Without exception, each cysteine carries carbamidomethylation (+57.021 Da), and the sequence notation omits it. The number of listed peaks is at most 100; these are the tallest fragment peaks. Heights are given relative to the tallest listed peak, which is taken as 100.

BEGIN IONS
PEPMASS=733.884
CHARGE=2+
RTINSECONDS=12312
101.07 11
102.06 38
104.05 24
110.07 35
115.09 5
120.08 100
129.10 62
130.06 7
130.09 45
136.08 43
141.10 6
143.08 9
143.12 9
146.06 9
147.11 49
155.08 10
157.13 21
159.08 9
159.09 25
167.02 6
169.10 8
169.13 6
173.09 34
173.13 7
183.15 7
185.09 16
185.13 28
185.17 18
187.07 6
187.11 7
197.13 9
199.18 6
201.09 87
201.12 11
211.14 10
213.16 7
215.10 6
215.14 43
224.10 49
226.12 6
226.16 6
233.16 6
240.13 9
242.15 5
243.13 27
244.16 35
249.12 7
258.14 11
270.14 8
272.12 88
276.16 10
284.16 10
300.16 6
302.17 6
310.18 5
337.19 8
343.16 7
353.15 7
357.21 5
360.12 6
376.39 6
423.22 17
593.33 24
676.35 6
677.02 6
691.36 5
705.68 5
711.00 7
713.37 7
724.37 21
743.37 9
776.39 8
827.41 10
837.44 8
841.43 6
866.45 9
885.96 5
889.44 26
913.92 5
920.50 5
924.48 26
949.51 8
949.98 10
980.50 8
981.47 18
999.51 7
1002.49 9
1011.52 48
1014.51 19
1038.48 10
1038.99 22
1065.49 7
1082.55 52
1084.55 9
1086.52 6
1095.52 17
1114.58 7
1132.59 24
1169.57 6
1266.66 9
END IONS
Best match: AEALASSLMGLFEK
Confidence: very strong
Next best: none found
Modifications: none
Elemental formula: C65H107N15O21S
Calculated monoisotopic mass: 1465.7487 Da
Intensity explained: 45%
Order taken from the database: A1-E2, G10-L11
Ions assigned: immonium E 102.06 | immonium M 104.05 | immonium F 120.08 | y1-18 129.10 | y1-17 130.09 | y1 147.11 | a2 173.09 | b2 201.09 | y2-18 258.14 | b3 272.12 | y2 276.16 | y3 423.22 | y5 593.33 | y6 724.37 | y7 837.44 | y8 924.48 | y9 1011.52 | y10 1082.55 | y12 1266.66

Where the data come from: The sample was sourced from Homo sapiens. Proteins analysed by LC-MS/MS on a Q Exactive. Recorded for this sample: method: Q Exactive, LC-MS/MS. Fragmentation: HCD.